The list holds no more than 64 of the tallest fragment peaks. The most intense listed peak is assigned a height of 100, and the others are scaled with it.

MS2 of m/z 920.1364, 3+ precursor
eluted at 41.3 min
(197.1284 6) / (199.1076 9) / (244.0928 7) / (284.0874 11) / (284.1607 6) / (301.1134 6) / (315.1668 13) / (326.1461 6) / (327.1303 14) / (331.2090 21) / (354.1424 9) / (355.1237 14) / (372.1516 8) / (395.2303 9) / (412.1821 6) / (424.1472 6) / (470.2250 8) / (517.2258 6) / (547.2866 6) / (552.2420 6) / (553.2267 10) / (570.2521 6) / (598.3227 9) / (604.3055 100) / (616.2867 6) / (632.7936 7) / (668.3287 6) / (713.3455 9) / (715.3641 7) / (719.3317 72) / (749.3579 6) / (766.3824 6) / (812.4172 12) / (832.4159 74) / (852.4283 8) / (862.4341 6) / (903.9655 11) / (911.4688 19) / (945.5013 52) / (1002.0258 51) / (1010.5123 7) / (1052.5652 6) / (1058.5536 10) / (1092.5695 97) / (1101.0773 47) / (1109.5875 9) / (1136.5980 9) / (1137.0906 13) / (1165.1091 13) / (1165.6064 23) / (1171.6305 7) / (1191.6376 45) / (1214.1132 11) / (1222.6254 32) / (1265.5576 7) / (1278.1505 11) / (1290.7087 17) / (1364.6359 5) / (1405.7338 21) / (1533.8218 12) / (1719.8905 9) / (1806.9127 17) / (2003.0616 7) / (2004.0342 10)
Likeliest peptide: SVQN[Deamidated]GAPTPVSGEKDVVFLIDGSEGVR
Est. probability: 95%
PTMs: deamidation on N4; Molecular formula: C119H192N32O43; Calculated mass: 2757.3821 Da; Intensity explained: 78%; Cleavages seen: 18 of 26; Neutral mass: 2757.387 Da; Order not shown by the fragments: S1-Q3, P7-T8, P9-V10, G12-E13, S23-E24, G25-R27
Assignments: 331.21 y3+, 547.29 y5+, 604.31 y6+, 719.33 y7+, 832.42 y8+, 945.50 y9+, 1092.57 y10+, 1191.64 y11+, 1290.71 y12+, 1405.73 y13+, 1533.82 y14+, 1719.89 y16+, 1806.91 y17+, 903.97 y17++, 2003.06 y19+, 1002.03 y19++, 1101.08 y21++, 1136.60 y22++, 1165.11 y23++, 1222.63 y24++, 315.17 b3+, 1214.11 y24-NH3++, 412.18 b4-H2O+, 668.33 b14-H2O++, 197.13 int(PV), 199.11 int(PT), 244.09 int(QN[Deamidated]), 284.16 int(PVS), 301.11 int(QN[Deamidated]G), 372.15 int(QN[Deamidated]GA), 395.23 int(PTPV), 470.23 int(PVSGE), 598.32 int(PVSGEK), 1137.09 y22++ isotope, 1165.61 y23++ isotope

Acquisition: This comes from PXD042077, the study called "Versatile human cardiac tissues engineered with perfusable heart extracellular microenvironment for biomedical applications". The sample was obtained from Sus scrofa domesticus. Sample details: material: decellularized heart extracellular matrix hydrogel. Cleaved with trypsin. Spectra were acquired by HCD fragmentation; the instrument was Q Exactive HF.